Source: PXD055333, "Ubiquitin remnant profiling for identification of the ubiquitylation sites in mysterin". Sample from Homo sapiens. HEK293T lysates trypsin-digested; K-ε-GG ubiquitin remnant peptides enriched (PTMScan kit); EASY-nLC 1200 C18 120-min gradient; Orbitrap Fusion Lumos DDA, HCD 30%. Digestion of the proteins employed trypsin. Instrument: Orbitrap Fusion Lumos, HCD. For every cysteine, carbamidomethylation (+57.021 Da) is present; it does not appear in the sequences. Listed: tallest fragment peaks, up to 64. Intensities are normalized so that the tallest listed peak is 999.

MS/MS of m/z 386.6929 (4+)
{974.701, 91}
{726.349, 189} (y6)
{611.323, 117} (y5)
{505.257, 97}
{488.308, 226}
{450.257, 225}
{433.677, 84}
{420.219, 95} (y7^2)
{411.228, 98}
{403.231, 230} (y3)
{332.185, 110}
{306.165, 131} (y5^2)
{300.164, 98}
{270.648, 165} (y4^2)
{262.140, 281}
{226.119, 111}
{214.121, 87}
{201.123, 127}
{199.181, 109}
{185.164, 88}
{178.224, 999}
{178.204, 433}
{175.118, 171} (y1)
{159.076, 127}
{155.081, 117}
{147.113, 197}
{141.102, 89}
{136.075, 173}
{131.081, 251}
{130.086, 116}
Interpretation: EAFDK[GG]LDAHVER
Conf.: very high
Mods: a diglycine remnant of ubiquitin on K5 | Elemental formula: C66H102N20O23 | Matched intensity: 20% | Source protein: Peroxisomal ATPase PEX1 (PEX1, O43933) | Location: 615-626 | Organism: Homo sapiens | Measured neutral mass: 1542.742 Da | Stretches of unproven order: E1-K5, V10-E11